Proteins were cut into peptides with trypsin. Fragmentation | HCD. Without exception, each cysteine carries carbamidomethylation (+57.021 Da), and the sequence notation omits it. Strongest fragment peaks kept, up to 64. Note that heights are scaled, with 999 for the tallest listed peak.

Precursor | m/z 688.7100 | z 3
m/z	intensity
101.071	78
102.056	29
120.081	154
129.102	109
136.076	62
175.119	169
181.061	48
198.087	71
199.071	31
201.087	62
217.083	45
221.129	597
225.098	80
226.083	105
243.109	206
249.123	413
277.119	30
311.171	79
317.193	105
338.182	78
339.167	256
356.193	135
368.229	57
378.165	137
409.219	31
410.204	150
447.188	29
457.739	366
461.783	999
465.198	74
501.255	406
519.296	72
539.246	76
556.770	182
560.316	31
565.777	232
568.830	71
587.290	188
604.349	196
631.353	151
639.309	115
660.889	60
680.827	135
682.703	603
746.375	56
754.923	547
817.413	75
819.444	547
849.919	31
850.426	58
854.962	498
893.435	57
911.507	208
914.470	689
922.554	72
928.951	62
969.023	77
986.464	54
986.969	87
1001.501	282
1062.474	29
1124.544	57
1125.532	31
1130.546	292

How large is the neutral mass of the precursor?
2063.108 Da, which is the difference m/z − 1.00728 multiplied by 3.

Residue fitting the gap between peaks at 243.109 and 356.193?
Peak-to-peak difference 113.084; matches leucine or isoleucine (L/I), residue mass 113.084.

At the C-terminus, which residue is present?
It is arginine (R).

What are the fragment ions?
101.071,a1
102.056,imm(E)
175.119,y1
201.087,AE internal
225.098,b2-18
226.083,b2-17
243.109,b2
338.182,b3-18
339.167,b3-17
356.193,b3
368.229,y3-17
409.219,b4-18
410.204,b4-17
461.783,y8^2+
519.296,y9^2+
539.246,b5-17
560.316,y10-17^2+
568.830,y10^2+
604.349,y11^2+
660.889,y12^2+
682.703,prec-18^3+
746.375,b14-18^2+
754.923,y14^2+
819.444,y15^2+
854.962,y16^2+
911.507,y17^2+
922.554,y8
1124.544,b11-18
1125.532,b11-17

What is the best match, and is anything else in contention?
QNLAEMGLAVDPNRAVPLR
Confidence: 90%
Not ruled out: none in contention